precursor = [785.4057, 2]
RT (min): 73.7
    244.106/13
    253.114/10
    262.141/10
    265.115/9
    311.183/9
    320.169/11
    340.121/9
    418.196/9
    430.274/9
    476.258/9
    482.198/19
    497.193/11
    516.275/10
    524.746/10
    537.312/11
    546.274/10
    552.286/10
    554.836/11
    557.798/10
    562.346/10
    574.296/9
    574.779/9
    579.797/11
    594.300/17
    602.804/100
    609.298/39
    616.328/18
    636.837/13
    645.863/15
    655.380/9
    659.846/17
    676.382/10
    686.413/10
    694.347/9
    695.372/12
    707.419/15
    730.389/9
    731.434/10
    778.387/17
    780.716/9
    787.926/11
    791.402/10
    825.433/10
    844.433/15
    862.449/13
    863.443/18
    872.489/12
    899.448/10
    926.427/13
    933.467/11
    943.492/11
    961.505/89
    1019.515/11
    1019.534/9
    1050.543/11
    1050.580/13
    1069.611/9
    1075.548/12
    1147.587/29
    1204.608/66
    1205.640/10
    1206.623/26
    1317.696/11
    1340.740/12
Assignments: 253.11 y2, 609.30 y5, 676.38 b7, 791.40 b8, 862.45 b9, 961.51 b10, 1147.59 b11, 574.30 b11(2+), 1204.61 b12, 602.80 b12(2+), 1317.70 b13, 844.43 b9-18, 943.49 b10-18, 244.11 int WG
Rank 1: GPLLGHTDAVWGLAY [confident, 99%]
PTMs: none; Chemical formula: C74H108N18O20; Error: -1.2 ppm; Explained intensity: 42%; Cleavages seen: 7 of 14; Protein: Striatin (STRN, O43815); Residues: 563-577; Precursor neutral mass: 1568.797 Da; Cleavage: one end was not made by the enzyme; Order taken from the database: G1-T7, A14-Y15

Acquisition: Source organism: Homo sapiens. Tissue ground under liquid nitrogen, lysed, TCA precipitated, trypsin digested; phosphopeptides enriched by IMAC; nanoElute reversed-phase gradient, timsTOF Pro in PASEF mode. Sample details: material: esophagogastric junction tissue. For digestion, trypsin was used.